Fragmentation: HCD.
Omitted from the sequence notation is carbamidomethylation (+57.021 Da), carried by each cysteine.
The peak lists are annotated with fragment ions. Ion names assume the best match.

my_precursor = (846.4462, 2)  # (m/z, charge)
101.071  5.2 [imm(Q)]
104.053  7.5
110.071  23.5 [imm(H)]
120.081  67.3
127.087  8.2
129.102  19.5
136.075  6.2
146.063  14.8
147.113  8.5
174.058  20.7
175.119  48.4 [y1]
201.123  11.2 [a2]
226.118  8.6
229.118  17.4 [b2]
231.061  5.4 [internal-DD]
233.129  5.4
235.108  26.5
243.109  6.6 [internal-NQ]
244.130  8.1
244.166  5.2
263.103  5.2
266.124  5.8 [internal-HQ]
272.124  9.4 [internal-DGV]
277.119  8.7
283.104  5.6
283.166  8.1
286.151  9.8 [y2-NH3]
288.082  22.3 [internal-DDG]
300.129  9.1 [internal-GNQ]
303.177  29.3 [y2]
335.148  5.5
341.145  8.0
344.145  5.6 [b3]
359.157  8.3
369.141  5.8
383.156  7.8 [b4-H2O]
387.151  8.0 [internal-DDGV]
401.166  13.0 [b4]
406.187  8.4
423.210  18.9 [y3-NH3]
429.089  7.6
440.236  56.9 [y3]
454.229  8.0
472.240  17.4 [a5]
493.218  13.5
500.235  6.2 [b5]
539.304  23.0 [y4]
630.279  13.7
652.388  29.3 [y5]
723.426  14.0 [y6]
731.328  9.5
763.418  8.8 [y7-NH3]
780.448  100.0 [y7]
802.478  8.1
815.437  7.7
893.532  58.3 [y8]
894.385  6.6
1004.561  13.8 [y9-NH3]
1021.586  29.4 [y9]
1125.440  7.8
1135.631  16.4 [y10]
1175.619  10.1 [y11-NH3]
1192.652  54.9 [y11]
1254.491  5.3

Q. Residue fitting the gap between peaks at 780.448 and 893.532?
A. A difference of 113.084 is observed; it matches leucine or isoleucine (L/I), residue mass 113.084.

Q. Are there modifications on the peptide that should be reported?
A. None.

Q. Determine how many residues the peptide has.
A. 16 amino acid residues.

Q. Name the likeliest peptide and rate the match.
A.
- LDDGVGNQLGALVHQR (confident, 99%)